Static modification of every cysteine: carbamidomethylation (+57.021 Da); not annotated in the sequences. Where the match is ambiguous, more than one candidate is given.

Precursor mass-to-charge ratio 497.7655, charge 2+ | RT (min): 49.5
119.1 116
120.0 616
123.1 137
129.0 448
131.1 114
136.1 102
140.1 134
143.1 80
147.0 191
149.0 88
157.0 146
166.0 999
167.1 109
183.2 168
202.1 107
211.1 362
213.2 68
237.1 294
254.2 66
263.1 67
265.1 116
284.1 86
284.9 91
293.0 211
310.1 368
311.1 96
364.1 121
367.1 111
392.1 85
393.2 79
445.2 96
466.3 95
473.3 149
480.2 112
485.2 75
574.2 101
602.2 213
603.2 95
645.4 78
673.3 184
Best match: GVPLVYEAF
Assignment confidence: very strong, 99%
Calculated monoisotopic mass: 993.5171 Da
Explained intensity: 41%
Cleavages seen: 6 of 8
Neutral mass: 993.516 Da
Cleavage: one end was not made by the enzyme
Ions assigned: 166.0 [y1]; 237.1 [y2]; 157.0 [b2]; 254.2 [b3]; 367.1 [b4]; 466.3 [b5]; 129.0 [a2]; 120.0 [immonium F]; 136.1 [immonium Y]

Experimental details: The biological material was derived from Homo sapiens. The sample: material: frozen kidney biopsy tissue; extract: IgG co-immunoprecipitation (protein G beads). Proteins were proteolysed with trypsin. Fragmentation was carried out by HCD, with Orbitrap Fusion Lumos as the instrument. Expect fragment mass errors of up to 0.5 m/z.